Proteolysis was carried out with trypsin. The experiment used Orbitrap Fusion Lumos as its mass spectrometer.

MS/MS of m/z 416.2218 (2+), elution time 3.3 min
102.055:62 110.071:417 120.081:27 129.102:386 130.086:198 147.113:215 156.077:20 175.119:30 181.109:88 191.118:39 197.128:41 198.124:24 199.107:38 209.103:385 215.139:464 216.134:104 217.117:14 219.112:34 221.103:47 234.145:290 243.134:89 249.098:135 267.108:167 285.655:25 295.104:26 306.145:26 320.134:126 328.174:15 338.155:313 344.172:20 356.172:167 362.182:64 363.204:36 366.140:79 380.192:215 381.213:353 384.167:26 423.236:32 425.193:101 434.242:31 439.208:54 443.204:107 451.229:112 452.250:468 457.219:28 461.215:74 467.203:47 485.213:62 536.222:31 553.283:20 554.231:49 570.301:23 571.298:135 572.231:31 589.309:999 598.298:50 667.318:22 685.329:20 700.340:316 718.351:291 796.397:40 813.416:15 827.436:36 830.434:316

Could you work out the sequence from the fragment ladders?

The precursor has m/z 416.2218 and charge 2+, which gives a neutral mass of 830.429 Da.

y series, reading in from the C-terminus, initial value water plus a proton (19.018):
y1 147.113: +128.095 = K
y2 234.145: +87.032 = S
y3 381.213: +147.068 = F
y4 452.250: +71.037 = A
y5 589.309: +137.059 = H
y6 718.351: +129.042 = E
The whole peptide (MH+) lies 113.09 above the last y ion, matching L/I

Take a proton (1.007) as the start and read the b series from the N-terminus:
b2 243.134: +242.127 = a mass that would fit E + L/I, or K + N
b3 380.192: +137.058 = H
b4 451.229: +71.037 = A
b5 598.298: +147.069 = F
b6 685.329: +87.031 = S
Last b -> MH+ - H2O (whole peptide): 128.10 = K

The assignment is LEHAFSK, and calculation gives its mass as 830.429 Da. These steps cannot tell L from I.

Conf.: 0.99
Annotation: [(102.055, "immonium E"), (110.071, "immonium H"), (120.081, "immonium F"), (129.102, "y1-H2O"), (130.086, "y1-NH3"), (147.113, "y1"), (181.109, "int(HA-CO)"), (191.118, "int(AF-CO)"), (209.103, "int(HA)"), (215.139, "a2"), (216.134, "y2-H2O"), (217.117, "y2-NH3"), (219.112, "int(AF)"), (234.145, "y2"), (243.134, "b2"), (249.098, "int(EH-H2O)"), (267.108, "int(EH)"), (306.145, "int(AFS)"), (356.172, "int(HAF)"), (362.182, "b3-H2O"), (363.204, "y3-H2O"), (380.192, "b3"), (381.213, "y3"), (423.236, "a4"), (434.242, "y4-H2O"), (443.204, "int(HAFS)"), (451.229, "b4"), (452.250, "y4"), (485.213, "int(EHAF)"), (570.301, "a5"), (571.298, "y5-H2O"), (589.309, "y5"), (598.298, "b5"), (667.318, "b6-H2O"), (685.329, "b6"), (700.340, "y6-H2O"), (718.351, "y6")]